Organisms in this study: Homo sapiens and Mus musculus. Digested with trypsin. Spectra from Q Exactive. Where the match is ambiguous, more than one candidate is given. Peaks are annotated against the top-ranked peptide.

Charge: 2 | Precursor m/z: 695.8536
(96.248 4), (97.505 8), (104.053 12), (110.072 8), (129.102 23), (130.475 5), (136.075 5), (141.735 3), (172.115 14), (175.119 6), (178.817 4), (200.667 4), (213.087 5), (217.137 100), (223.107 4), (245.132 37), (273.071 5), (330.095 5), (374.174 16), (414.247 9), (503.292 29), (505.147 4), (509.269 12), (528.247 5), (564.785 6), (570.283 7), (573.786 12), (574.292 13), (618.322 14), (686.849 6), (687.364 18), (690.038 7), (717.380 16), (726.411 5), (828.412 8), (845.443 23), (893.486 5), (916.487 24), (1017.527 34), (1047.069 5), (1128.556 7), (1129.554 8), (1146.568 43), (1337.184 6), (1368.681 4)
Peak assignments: 503.292 y4; 618.322 y5; 717.380 y6; 845.443 y7; 916.487 y8; 1017.527 y9; 509.269 y9 2+; 1146.568 y10; 573.786 y10 2+; 245.132 b2; 374.174 b3; 129.102 y1-H2O; 828.412 y7-NH3; 1128.556 y10-H2O; 1129.554 y10-NH3; 564.785 y10-H2O 2+; 528.247 b5-H2O; 217.137 a2; 686.849 parent-H2O 2+; 104.053 immonium M; 574.292 y10 2+ isotope
Interpretation: MIETAQVDERAK (confidence 99%)
Modified residues: none
Formula: C57H99N17O21S
Error: +0.3 ppm
Explained intensity: 75%
Observed mass: 1389.693 Da